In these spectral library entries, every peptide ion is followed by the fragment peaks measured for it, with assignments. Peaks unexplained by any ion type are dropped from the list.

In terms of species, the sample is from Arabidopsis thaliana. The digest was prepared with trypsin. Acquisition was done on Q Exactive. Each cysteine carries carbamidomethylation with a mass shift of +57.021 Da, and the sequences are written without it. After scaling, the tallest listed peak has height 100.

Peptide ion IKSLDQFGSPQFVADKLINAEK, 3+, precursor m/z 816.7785
pic 357.219 intensité 5 [int DKL]
pic 444.201 intensité 5 [y4-NH3]
pic 461.239 intensité 21 [y4]
pic 501.291 intensité 10 [y9²⁺]
pic 557.333 intensité 8 [b5]
pic 574.324 intensité 13 [y5]
pic 687.408 intensité 16 [y6]
pic 736.919 intensité 49 [y13²⁺]
pic 779.082 intensité 39 [y21³⁺]
pic 808.941 intensité 22 [y15²⁺]
pic 811.115 intensité 16 [prec-NH3³⁺]
pic 832.466 intensité 13 [b7]
pic 873.456 intensité 8 [y16-H2O²⁺]
pic 882.480 intensité 24 [y16²⁺]
pic 930.520 intensité 39 [y8]
pic 937.992 intensité 25 [b17²⁺]
pic 946.506 intensité 17 [y17²⁺]
pic 958.503 intensité 17 [b9-H2O]
pic 976.511 intensité 32 [b9]
pic 995.500 intensité 5 [y18-NH3²⁺]
pic 1001.576 intensité 62 [y9]
pic 1004.010 intensité 23 [y18²⁺]
pic 1056.534 intensité 6 [b10-NH3]
pic 1095.061 intensité 14 [y20-H2O²⁺]
pic 1100.643 intensité 44 [y10]
pic 1104.076 intensité 100 [y20²⁺]
pic 1201.629 intensité 23 [b11]
pic 1247.690 intensité 41 [y11]
pic 1455.792 intensité 11 [y13-NH3]
pic 1472.823 intensité 69 [y13]
pic 1616.871 intensité 41 [y15]
Match probability: 0.99

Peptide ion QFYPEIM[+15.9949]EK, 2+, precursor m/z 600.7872
pic 381.689 intensité 56 [y6²⁺]
pic 423.190 intensité 14 [y3]
pic 472.276 intensité 14 [y4-CH4SO]
pic 536.271 intensité 28 [y4]
pic 591.779 intensité 38 [prec-H2O²⁺]
pic 647.293 intensité 10 [b5-H2O]
pic 665.321 intensité 19 [y5]
pic 698.377 intensité 60 [y6-CH4SO]
pic 762.374 intensité 100 [y6]
pic 861.439 intensité 30 [y7-CH4SO]
pic 925.438 intensité 34 [y7]
Match probability: 0.99

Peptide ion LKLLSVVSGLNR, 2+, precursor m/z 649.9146
pic 546.307 intensité 16 [y5]
pic 593.368 intensité 16 [y11²⁺]
pic 645.370 intensité 24 [y6]
pic 744.442 intensité 16 [y7]
pic 831.464 intensité 75 [y8]
pic 944.554 intensité 66 [y9]
pic 1057.639 intensité 100 [y10]
Match probability: 0.99